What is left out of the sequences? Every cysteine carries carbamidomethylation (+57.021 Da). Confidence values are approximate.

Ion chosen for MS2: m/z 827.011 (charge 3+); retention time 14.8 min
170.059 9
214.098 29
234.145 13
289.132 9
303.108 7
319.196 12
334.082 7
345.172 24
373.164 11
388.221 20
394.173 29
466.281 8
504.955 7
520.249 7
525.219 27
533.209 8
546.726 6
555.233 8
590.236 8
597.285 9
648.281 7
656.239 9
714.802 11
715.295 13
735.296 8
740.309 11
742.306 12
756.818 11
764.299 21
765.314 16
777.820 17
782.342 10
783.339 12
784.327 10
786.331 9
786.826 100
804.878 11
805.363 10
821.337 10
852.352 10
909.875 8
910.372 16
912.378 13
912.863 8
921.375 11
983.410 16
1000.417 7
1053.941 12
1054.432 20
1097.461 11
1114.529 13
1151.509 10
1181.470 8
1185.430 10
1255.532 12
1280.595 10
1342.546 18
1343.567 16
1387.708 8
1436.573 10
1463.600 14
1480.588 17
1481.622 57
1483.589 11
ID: WWCKN(deam)SHHSSANACNIMCSK
Assignment confidence: 0.98
Mods: deamidation on N5
Elemental formula: C102H151N33O32S4
Explained intensity: 30%
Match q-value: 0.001
Neutral mass: 2478.011 Da
Fragment matches:
y2 +SK 234.145
y3 +C 394.173
y4 +M 525.219
y7 +CNI 912.378
y8 +A 983.410
y9 +N 1097.461
y11 +SA 1255.532
y12 +S 1342.546
y13^2 +H 740.309
y15^2 +SH 852.352
y16^2 +N(deam) 909.875
y18^2 +CK 1053.941
b2 +WW 373.164
b7 1000.417
b13^2 784.327
b15^2 +CN 921.375
b15-NH3^2 912.863
a2 345.172
precursor-NH3^3 821.337
y16^2 iso1 910.372

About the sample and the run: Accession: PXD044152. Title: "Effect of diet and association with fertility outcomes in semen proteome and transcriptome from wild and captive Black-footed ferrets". Taxonomy: Mustela nigripes. Semen from wild and captive black-footed ferrets kept on different diets (wild prairie dog diet, control horsemeat diet, vitamin E supplemented diet, carcass diet) was profiled by proteomics and transcriptomics to explore links between diet, captivity and fertility. For proteomics, semen from animals of the same diet group was pooled because protein amounts were small. Sample details: material: semen (pooled by diet group); method: C18 nanoLC 60 min, Orbitrap Exploris 480, data-dependent acquisition. The digesting enzyme was trypsin.